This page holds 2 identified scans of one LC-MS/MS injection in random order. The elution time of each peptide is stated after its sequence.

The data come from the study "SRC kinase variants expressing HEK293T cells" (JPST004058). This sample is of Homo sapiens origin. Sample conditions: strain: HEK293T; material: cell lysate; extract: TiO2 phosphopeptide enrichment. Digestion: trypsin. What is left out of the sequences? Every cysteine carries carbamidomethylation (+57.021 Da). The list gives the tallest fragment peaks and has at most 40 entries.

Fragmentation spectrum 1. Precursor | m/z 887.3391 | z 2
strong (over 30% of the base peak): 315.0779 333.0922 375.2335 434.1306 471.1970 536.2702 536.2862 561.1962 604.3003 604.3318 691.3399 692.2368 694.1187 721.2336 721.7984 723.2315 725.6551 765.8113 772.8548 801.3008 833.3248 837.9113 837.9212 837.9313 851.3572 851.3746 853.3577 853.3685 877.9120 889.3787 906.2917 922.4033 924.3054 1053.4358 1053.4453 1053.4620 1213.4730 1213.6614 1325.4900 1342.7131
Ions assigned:
b3-H2O 315.0779
b3 333.0922
y3 375.2335
int. ACSD 434.1306
b5 561.1962
y5 604.3003
y6 691.3399
b6 721.2336
y13++ 801.3008
y7 851.3746
y8 922.4033
y9 1053.4453
y10 1213.4730
y11-NH3 1325.4900
Proposed peptides:
1. GDCVECMACSDNTVR (0.99)
tR = 23.1 min

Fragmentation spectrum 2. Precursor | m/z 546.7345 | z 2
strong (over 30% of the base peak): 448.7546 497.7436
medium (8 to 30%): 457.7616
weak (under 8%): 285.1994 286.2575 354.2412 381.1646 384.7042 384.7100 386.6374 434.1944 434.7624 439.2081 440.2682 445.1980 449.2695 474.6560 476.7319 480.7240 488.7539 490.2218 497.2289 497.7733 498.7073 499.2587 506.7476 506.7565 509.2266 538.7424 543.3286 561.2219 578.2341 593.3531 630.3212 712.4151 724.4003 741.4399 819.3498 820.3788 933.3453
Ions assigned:
b2 285.1994
b6-NH3++ 386.6374
b3-H2O 434.1944
p-H3PO4++ 497.7436
b4 509.2266
b5-H3PO4 578.2341
b7-H3PO4 820.3788
Proposed peptides:
1. KRS(ph)GS(ph)LER (0.99)
tR = 0.3 min